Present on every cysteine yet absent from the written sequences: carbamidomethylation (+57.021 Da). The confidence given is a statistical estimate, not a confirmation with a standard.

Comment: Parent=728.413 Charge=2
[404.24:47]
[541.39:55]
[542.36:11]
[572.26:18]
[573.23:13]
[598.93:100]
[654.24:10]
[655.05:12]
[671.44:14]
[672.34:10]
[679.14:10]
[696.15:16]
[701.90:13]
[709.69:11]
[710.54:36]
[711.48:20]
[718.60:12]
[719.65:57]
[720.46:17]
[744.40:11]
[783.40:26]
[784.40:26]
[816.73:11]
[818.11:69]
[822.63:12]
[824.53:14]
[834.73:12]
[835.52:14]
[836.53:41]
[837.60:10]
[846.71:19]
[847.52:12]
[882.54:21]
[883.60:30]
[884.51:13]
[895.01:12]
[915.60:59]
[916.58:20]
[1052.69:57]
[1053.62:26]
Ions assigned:
404.24	y4
915.60	y9
541.39	b5
824.53	b8 +AVI
1052.69	b10 +ID
719.65	precursor-18(2+)
542.36	b5+i
916.58	y9+i
1053.62	b10+i
Putative IDs:
* RLGVDAVIIDTAGR, probability 0.90
Modified residues: none
Monoisotopic mass: 1454.8205 Da
Share of listed intensity explained: 35%
Bond coverage: 3 of 13
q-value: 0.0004
Measured neutral mass: 1454.811 Da

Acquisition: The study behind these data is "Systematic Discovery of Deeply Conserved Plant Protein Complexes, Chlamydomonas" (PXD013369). This sample is of Chlamydomonas reinhardtii origin. Sample conditions: run type: fraction series; strain: UTEX 2337 (cell wall-less); material: whole cells; extract: nuclear extract (CelLytic PN kit); method: size exclusion fractionation (BioSep-SEC-s4000), Orbitrap Fusion; fraction: 34. The proteins had been digested by trypsin. The fragment scans are low resolution (about ±0.5 m/z).